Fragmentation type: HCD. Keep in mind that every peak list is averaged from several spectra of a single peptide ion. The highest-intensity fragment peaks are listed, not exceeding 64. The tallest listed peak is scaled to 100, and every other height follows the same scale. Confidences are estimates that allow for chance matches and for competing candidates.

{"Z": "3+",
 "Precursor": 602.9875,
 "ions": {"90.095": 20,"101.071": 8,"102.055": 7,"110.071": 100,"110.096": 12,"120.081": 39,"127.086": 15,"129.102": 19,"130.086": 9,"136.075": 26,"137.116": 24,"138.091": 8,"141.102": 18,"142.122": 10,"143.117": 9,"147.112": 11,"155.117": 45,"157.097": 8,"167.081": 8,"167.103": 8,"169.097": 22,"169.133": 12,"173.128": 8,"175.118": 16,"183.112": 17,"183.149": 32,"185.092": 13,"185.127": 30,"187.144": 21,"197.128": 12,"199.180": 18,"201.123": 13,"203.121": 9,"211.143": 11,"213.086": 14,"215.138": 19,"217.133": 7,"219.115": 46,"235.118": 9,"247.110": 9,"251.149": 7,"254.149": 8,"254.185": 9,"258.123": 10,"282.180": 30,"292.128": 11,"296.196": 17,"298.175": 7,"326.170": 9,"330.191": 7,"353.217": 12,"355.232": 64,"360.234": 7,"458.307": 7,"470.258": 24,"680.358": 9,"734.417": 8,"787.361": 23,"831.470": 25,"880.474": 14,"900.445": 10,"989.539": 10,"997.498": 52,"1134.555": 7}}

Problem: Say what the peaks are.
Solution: 185.127 y1, 355.232 y3, 470.258 y4, 787.361 y7, 900.445 y8, 997.498 y9, 1134.555 y10, 247.110 b2, 183.112 b2-CH4SO, 282.180 b3-CH4SO, 219.115 a2, 110.071 immonium H

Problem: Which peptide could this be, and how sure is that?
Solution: M(ox)VVTLIHPIAMDDGLR(+10) [high, 99%]

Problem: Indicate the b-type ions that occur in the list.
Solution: b2.